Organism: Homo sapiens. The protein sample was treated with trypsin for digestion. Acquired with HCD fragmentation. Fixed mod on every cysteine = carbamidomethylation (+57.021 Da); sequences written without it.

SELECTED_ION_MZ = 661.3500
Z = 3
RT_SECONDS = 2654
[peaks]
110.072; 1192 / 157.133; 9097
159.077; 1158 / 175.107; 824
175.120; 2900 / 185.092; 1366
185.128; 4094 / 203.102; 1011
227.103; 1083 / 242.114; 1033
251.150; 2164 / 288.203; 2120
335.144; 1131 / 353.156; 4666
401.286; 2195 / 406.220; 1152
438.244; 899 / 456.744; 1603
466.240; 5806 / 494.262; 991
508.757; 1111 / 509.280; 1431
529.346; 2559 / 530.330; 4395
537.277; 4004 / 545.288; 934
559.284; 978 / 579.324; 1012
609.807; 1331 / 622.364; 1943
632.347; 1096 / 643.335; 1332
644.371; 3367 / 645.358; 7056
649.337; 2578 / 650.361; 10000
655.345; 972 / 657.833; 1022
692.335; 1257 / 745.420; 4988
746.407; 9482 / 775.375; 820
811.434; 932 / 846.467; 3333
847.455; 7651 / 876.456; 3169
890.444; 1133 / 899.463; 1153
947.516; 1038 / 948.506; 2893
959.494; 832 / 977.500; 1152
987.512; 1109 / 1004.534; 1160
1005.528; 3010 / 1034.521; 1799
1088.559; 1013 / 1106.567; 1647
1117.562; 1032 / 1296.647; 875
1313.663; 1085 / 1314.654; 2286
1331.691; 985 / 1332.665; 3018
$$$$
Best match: ALSQHLPETGTTTDQLLR at M+1
Certainty: good
Mods: none
Elemental formula: C84H141N25O30
Calculated mass: 1980.0276 Da
Explained intensity: 63%
Protein's organism: Homo sapiens
Assigned peaks: 110.07 immonium H; 157.13 a2; 159.08 internal TG; 175.11 internal TT-CO; 175.12 y1; 185.09 internal TT-H2O; 185.13 b2; 203.10 internal TT; 227.10 internal PE; 251.15 internal HL; 288.20 y2; 335.14 internal SQH-H2O; 353.16 internal SQH; 401.29 y3; 466.24 internal LSQH; 494.26 y9-NH3 2+; 508.76 b10-H2O 2+; 509.28 a5; 529.35 y4; 537.28 b5; 559.28 b11-H2O 2+; 609.81 b12-H2O 2+; 622.36 a6; 632.35 b6-H2O; 644.37 y5; 650.36 b6; 655.35 p-NH3 3+; 657.83 y12-NH3 2+; 745.42 y6; 846.47 y7; 876.46 b8; 890.44 y16-NH3 2+; 947.52 y8; 959.49 b9-H2O; 977.50 b9; 987.51 y9-NH3; 1004.53 y9; 1034.52 b10; 1088.56 y10-NH3; 1117.56 b11-H2O; 1313.66 y12-H2O; 1314.65 y12-NH3